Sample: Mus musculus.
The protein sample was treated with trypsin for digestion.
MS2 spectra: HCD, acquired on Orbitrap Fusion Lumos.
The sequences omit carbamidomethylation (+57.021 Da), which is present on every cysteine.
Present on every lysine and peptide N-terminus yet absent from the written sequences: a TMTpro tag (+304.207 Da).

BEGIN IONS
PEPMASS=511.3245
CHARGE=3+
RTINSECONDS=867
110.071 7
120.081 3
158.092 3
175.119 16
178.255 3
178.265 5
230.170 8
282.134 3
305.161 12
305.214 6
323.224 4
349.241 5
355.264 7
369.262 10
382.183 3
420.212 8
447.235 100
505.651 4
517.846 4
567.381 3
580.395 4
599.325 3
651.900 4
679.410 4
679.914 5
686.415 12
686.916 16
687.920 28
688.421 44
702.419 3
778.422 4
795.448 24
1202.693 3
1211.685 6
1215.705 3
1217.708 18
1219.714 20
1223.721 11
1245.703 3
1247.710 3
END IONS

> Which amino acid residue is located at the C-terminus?
Arginine (R)

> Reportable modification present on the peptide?
The answer is no.

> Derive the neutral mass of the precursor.
The value is 1530.952 Da, the product of (m/z − 1.00728) and 3.

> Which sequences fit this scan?
KPVTVHSR (prob. 99%)

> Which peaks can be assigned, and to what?
y1 +R at 175.12, y5 at 599.33, y7 +PV at 795.45, b1²⁺ +K at 369.26, b4²⁺ +PVT at 517.85, b5²⁺ +V at 567.38, y1-NH3 at 158.09, y3-NH3 at 382.18, y7-NH3 at 778.42, precursor-NH3³⁺ at 505.65, Imm-H at 110.07, tag ion at 305.21

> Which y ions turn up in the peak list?
y1, y5 and y7.

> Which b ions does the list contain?
b1, b4 and b5.